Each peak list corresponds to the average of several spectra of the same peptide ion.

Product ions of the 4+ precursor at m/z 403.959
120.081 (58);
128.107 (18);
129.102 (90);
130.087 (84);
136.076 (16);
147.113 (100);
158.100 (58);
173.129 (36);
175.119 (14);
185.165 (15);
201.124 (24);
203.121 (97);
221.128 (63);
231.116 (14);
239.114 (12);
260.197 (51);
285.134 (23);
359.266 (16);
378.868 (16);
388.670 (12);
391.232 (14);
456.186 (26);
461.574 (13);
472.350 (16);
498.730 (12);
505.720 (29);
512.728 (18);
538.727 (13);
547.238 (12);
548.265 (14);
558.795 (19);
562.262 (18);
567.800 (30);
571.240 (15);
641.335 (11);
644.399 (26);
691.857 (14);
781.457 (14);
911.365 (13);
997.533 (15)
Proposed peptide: MVTFHTN(+0.98)HGDIVIK - confident
Elemental formula: C72H113N19O21S; Protein: Peptidyl-prolyl cis-trans isomerase B (ppiB, P23869); Position in protein: 1-14
Ion assignments: imm. F 120.081, y1-H2O 129.102, y1-NH3 130.087, y1 147.113, int VT-CO 173.129, int VT 201.124, a2 203.121, b2 231.116, int HT 239.114, y2 260.197, int FH 285.134, y3 359.266, y10^3+ 378.868, y7^2+ 391.232, y12^3+ 461.574, y4 472.350, y10-H2O^2+ 558.795, y10^2+ 567.800, b10^2+ 571.240, y11^2+ 641.335, y6 644.399, y12^2+ 691.857, y7 781.457, y9 997.533

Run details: Organism of origin: Escherichia coli. The peptide ions were fragmented by HCD.